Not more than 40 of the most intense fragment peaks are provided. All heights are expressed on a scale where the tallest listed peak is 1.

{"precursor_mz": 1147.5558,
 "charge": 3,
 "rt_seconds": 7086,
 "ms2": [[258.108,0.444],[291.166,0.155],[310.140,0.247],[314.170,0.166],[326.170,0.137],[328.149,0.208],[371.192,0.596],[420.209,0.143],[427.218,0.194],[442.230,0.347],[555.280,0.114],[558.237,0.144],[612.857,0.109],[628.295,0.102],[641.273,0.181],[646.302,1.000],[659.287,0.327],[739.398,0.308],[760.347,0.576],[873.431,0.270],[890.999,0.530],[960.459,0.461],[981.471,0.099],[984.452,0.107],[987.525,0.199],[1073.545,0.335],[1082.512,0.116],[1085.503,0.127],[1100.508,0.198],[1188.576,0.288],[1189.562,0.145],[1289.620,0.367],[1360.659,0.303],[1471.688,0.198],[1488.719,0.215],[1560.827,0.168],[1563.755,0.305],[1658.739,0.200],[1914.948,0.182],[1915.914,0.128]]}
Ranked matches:
#1 (+57.02)-AELAPETTETPVETPETVQATDLSLNPEEGSK: 0.70
Annotated peaks: 258.108 (b2) | 291.166 (y3) | 310.140 (int. PET-18) | 314.170 (int. ELA) | 326.170 (int. PVE) | 328.149 (int. PET) | 371.192 (b3) | 420.209 (y4) | 427.218 (int. ETPV) | 442.230 (b4) | 555.280 (int. PETVQ) | 558.237 (int. PETTE) | 628.295 (y6-18) | 646.302 (y6) | 659.287 (int. PETTET) | 760.347 (y7) | 873.431 (y8) | 960.459 (y9) | 1073.545 (y10) | 1100.508 (b10) | 1188.576 (y11) | 1289.620 (y12) | 1360.659 (y13) | 1471.688 (y14-17) | 1488.719 (y14)

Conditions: organism=Mus musculus. Protease for the digest: trypsin. The measurements used Q Exactive Plus as the mass spectrometer and HCD for fragmentation.